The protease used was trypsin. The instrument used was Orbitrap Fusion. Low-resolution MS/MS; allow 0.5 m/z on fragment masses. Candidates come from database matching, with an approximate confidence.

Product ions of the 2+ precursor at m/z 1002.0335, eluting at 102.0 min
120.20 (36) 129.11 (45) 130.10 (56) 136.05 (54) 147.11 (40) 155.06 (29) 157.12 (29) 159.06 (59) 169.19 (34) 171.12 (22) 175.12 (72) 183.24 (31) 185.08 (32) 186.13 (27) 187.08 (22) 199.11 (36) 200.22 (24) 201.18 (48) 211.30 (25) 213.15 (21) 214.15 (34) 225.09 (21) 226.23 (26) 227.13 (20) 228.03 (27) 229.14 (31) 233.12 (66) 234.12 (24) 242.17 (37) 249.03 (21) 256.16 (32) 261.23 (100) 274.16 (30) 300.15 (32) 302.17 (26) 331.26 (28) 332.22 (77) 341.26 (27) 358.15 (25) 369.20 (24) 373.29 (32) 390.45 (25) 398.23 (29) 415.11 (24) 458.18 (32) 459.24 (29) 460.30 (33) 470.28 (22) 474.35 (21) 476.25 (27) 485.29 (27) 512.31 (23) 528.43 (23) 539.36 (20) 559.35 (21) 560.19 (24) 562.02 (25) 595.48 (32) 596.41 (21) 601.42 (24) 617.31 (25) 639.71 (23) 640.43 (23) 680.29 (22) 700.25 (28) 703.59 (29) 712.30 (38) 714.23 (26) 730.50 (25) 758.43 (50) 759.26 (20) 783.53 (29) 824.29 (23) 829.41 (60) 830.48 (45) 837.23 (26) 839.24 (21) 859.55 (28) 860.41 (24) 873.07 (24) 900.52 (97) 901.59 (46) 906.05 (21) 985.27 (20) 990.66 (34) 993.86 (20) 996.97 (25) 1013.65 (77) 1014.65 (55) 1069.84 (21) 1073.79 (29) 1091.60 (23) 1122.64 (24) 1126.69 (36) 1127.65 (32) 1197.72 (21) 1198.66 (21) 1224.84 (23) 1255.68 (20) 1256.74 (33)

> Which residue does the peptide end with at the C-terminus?
That is arginine (R).

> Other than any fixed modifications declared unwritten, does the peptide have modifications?
Negative.

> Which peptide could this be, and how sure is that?
FLAATDEEILAAYHLVAR - 99%

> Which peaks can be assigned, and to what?
immonium Y (136.05), y1-H2O (157.12), y1 (175.12), a2 (233.12), b2 (261.23), b3 (332.22), y4 (458.18), a5 (476.25), y5 (595.48), y6 (758.43), y6 iso1 (759.26), y7 (829.41), y8 (900.52), y8 iso1 (901.59), y9 (1013.65), y9 iso1 (1014.65), y10 (1126.69), y10 iso1 (1127.65), y11 (1255.68)

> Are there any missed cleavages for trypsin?
Zero.

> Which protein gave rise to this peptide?
Threonine synthase (thrC, A0R220), residues 272 to 289.

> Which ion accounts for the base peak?
The ion at m/z 261.23 is b2, corresponding to the first 2 residues (FL), charge 1+.

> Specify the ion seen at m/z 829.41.
The m/z 829.41 peak is y7, meaning the last 7 residues (AYHLVAR), charge 1+.